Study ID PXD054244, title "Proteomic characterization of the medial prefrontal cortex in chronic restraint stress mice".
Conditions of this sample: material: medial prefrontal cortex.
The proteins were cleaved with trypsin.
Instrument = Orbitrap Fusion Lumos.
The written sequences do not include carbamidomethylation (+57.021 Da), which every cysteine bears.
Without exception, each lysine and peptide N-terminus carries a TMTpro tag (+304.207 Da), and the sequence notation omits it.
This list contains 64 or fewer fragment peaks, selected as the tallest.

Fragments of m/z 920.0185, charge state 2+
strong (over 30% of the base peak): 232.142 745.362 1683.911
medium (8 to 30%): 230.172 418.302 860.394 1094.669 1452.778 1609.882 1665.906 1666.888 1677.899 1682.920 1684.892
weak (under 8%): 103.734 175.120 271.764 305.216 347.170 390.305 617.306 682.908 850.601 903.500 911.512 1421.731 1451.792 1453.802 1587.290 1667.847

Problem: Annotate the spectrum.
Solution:
* 175.120 = y1 +R
* 232.142 = y2 +G
* 347.170 = y3 +D
* 617.306 = y6 +AAQ
* 745.362 = y8 +GA
* 860.394 = y9 +D
* 1421.731 = y11 +KE
* 418.302 = b1 +I
* 850.601 = b2 +K
* 1094.669 = b4 +ED
* 682.908 = b8^2
* 390.305 = a1
* 911.512 = precursor-NH3^2
* 305.216 = cleaved tag

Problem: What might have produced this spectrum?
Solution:
1. IKEDGAAAQDGR: 99%

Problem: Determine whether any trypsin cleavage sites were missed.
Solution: Number missed: 1, directly after K2.